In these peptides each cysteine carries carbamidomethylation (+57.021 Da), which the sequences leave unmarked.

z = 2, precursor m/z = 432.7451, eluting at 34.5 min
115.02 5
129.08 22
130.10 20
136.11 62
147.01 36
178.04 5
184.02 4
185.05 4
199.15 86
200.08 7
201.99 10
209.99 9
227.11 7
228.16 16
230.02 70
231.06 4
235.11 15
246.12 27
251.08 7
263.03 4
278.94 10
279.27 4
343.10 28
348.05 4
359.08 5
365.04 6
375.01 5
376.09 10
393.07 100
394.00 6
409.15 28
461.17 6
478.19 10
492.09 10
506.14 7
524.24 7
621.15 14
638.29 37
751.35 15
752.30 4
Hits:
1. LINDYVK - good
Modified residues: none | Elemental formula: C40H65N9O12 | Precursor error: +0.4 ppm | Measured neutral mass: 863.476 Da | Residues whose order the peaks leave open: none
Peak annotations:
115.02 5 none
129.08 22 y1-H2O
130.10 20 none
136.11 62 imm. Y
147.01 36 y1
178.04 5 none
184.02 4 none
185.05 4 none
199.15 86 a2
200.08 7 none
201.99 10 none
209.99 9 none
227.11 7 b2
228.16 16 y2-H2O
230.02 70 none
231.06 4 none
235.11 15 none
246.12 27 y2
251.08 7 none
263.03 4 none
278.94 10 none
279.27 4 none
343.10 28 none
348.05 4 none
359.08 5 none
365.04 6 none
375.01 5 none
376.09 10 y6++
393.07 100 none
394.00 6 none
409.15 28 y3
461.17 6 none
478.19 10 none
492.09 10 none
506.14 7 y4-H2O
524.24 7 y4
621.15 14 y5-NH3
638.29 37 y5
751.35 15 y6
752.30 4 y6 isotope

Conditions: Digested with trypsin. Fragmentation was done with HCD. Fragment m/z values are accurate only to about 0.5.